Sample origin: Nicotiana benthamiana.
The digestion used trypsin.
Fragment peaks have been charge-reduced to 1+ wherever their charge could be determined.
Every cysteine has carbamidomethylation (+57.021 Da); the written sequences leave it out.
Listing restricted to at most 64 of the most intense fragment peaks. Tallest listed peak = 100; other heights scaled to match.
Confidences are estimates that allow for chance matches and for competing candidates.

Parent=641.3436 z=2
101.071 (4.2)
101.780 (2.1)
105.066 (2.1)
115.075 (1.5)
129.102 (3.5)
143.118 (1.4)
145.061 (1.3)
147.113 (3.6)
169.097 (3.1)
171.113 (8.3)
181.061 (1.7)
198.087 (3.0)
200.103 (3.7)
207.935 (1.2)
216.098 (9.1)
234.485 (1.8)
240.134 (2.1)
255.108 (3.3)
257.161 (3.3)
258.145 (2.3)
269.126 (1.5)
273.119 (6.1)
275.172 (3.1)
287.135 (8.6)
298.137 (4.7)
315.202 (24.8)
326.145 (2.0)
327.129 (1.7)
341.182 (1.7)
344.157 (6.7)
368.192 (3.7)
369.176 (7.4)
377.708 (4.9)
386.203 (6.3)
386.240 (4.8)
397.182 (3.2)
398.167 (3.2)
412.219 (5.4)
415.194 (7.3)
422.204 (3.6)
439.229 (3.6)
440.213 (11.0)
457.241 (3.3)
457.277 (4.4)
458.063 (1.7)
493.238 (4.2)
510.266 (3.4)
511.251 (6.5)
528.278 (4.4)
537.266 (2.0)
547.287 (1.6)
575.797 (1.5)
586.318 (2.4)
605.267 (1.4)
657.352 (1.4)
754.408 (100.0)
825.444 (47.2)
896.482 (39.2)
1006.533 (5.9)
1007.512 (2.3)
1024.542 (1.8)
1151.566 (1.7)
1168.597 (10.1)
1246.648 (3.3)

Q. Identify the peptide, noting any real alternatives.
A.
#1 IGSQAAPAEAAPAK	0.99

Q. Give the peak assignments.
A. 101.071: imm Q, 129.102: y1-H2O, 143.118: a2, 145.061: internal GS, 147.113: y1, 169.097: internal AP, 171.113: b2, 198.087: internal SQ-H2O, 200.103: internal QA, 216.098: internal SQ, 240.134: b3-H2O, 255.108: internal GSQ-H2O, 258.145: b3, 269.126: internal SQA-H2O, 273.119: internal GSQ, 287.135: internal SQA, 298.137: internal PAE, 315.202: y3, 344.157: internal GSQA, 368.192: b4-H2O, 369.176: b4-NH3, 377.708: y8²⁺, 386.203: b4, 386.240: y4, 439.229: b5-H2O, 440.213: b5-NH3, 457.241: b5, 457.277: y5, 510.266: b6-H2O, 511.251: b6-NH3, 528.278: b6, 537.266: internal PAEAAP, 547.287: y12-H2O²⁺, 575.797: y13-H2O²⁺, 586.318: y6, 657.352: y7, 754.408: y8, 825.444: y9, 896.482: y10, 1006.533: y11-H2O, 1007.512: y11-NH3, 1024.542: y11, 1151.566: y13-NH3, 1168.597: y13

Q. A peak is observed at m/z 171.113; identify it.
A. What appears at m/z 171.113 is b2, namely the first 2 residues (IG), charge 1+.

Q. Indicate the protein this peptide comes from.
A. Elongation factor 1-beta (LOC107759618, A0A1S3WZX1, Nicotiana tabacum), residues 79 to 92.

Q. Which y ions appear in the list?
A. y1, y3, y4, y5, y6, y7, y8, y9, y10, y11 and y13.

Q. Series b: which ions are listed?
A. b2, b3, b4, b5 and b6.